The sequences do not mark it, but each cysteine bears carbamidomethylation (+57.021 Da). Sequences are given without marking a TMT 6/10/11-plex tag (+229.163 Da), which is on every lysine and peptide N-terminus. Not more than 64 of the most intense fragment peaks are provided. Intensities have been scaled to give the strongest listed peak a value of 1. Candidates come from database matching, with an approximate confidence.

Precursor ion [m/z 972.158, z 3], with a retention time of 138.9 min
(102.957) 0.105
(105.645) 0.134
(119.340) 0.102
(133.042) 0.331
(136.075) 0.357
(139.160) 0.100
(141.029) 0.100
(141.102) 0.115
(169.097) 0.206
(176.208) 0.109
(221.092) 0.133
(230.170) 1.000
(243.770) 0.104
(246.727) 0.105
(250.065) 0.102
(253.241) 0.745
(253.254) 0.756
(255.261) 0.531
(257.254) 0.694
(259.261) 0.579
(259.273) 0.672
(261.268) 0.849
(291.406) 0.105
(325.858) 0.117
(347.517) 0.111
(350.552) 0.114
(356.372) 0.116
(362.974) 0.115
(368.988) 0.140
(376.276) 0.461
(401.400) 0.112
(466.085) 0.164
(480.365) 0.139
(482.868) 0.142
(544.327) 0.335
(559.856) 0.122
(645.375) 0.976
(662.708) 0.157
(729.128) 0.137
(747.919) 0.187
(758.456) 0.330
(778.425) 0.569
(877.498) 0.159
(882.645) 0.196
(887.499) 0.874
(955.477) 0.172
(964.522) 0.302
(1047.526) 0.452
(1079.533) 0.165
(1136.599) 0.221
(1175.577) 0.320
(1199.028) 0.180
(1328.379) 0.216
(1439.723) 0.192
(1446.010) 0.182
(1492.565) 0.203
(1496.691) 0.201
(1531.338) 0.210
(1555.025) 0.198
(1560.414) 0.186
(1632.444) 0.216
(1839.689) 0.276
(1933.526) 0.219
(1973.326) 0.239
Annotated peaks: 133.04 -> Imm-C(cam), 136.08 -> Imm-Y, 230.17 -> whole tag, 376.28 -> y1, 544.33 -> b4, 645.38 -> b5, 758.46 -> b6, 778.43 -> y4, 877.50 -> y5, 887.50 -> b7, 964.52 -> y6, 1047.53 -> b8, 1136.60 -> y8, 1175.58 -> b9
Proposed sequence: GASVTLECQYSANPAATSVSWEK, secure, 99%
Modifications: only the fixed ones
Matched intensity: 37%
Bonds covered: 11 of 22
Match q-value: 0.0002
Taxon: Mytilus galloprovincialis
Observed mass: 2913.452 Da
Order taken from the database: G1-V4, Y10-A15, A16-T17, S20-E22

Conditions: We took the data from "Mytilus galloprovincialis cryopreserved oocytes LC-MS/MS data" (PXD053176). Sample source (organism): Mytilus galloprovincialis. Conditions of this sample: material: oocytes; multiplexed conditions: seawater control, DMSO 1.5 M, ethylene glycol 1.5 M, each cryoprotectant with flash freezing or monitored slow freezing; fraction: 5. Digestion was done with trypsin. Data were collected on LTQ Orbitrap Elite.